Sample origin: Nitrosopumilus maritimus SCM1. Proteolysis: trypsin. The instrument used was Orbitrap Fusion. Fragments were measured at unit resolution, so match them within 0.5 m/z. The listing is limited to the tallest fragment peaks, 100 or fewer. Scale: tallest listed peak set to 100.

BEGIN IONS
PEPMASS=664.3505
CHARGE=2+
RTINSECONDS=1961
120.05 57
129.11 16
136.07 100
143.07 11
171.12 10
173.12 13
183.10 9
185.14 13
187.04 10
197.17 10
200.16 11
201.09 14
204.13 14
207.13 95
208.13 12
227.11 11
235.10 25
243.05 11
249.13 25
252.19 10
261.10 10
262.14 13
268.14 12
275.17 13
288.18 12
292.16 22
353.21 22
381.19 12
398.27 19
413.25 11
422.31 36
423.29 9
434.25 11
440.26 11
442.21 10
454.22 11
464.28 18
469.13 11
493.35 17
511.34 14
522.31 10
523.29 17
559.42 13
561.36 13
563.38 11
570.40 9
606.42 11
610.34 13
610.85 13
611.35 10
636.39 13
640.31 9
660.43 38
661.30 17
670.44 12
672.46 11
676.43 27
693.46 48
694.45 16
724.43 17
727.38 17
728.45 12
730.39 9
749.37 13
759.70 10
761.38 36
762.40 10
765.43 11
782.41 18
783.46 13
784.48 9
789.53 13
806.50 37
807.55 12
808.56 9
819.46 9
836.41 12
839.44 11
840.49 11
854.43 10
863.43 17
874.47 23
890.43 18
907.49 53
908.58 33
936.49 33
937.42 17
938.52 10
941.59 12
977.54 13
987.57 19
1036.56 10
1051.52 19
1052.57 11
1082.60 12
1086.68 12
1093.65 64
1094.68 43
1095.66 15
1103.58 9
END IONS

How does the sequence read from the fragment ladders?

The neutral mass calculated from the precursor m/z 664.3505 and charge 2+ is 1326.686 Da.

Stepping through the y ions from the C-terminus, beginning from water plus a proton (19.018):
y2 204.13: +185.11 = a gap that could be A + N, or G + K/Q
y3 275.17: +71.04 = A
y4 422.31: +147.14 = F
y5 493.35: +71.04 = A
y6 606.42: +113.07 = L/I
y7 693.46: +87.04 = S
y8 806.50: +113.04 = L/I
y9 907.49: +100.99 = T
y10 1036.56: +129.07 = E
y11 1093.65: +57.09 = G
Subtract the last y ion from the whole peptide (MH+): 234.04 = a gap that could be A + Y, or F + S, or H + P, or M(+15.99) + S

b series from the N-terminal end, starting value H+ (1.007):
b2 235.10: +234.09 = a gap that could be A + Y, or F + S, or H + P, or M(+15.99) + S
b3 292.16: +57.06 = G
b5 522.31: +230.15 = a gap that could be D + D, or E + T, or M + V

Together the steps give <gap 234.09>GETLSLAFA<gap 185.11>, with each open stretch written as its mass. Each L may be isoleucine.

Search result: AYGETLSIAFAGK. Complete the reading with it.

- AY: calculated 234.100, observed 234.09
- GK: calculated 185.116, observed 185.11
Calculated mass 1326.682 Da; observed 1326.686 Da.

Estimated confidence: almost certain, 99%
Fragment matches:
  136.07 imm Y
  207.13 a2
  1093.65 y11
  120.05 imm F
  907.49 y9
  693.46 y7
  1094.68 y11 M+1
  806.50 y8
  422.31 y4
  908.58 y9 M+1
  676.43 y7-17
  235.10 b2
  292.16 b3
  493.35 y5
  694.45 y7 M+1
  129.11 y1-18
  204.13 y2
  275.17 y3
  807.55 y8 M+1
  606.42 y6
  522.31 b5
  1036.56 y10
  423.29 y4 M+1